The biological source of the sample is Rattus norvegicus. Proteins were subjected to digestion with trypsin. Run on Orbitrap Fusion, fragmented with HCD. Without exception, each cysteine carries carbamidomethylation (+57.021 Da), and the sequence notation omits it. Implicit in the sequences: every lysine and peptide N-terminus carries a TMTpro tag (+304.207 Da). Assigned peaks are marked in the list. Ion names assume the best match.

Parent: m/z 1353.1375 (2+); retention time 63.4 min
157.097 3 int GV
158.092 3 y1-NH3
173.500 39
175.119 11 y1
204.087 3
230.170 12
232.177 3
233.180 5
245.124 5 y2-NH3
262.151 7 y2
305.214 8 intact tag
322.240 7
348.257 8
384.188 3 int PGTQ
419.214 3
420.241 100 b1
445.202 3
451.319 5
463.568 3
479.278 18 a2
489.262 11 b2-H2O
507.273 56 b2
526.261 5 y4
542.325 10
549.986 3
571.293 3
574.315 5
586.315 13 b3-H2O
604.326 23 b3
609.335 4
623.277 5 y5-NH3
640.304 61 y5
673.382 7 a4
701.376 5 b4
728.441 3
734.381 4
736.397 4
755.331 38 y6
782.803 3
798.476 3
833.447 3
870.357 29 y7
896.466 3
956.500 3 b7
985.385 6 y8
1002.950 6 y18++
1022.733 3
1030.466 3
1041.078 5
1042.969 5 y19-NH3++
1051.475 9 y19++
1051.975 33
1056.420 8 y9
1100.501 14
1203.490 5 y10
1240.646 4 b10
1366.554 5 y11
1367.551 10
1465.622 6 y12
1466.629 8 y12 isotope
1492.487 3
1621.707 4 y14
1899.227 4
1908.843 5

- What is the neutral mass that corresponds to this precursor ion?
  From (m/z − 1.00728) × 2 we get 2704.260 Da.

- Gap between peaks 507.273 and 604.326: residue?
  The peaks are 97.053 apart, matching proline (P) with residue mass 97.053.

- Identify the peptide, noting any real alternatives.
  DSPPPGTQGVVYFADDDNTYSR
Estimated confidence: near certain, 99%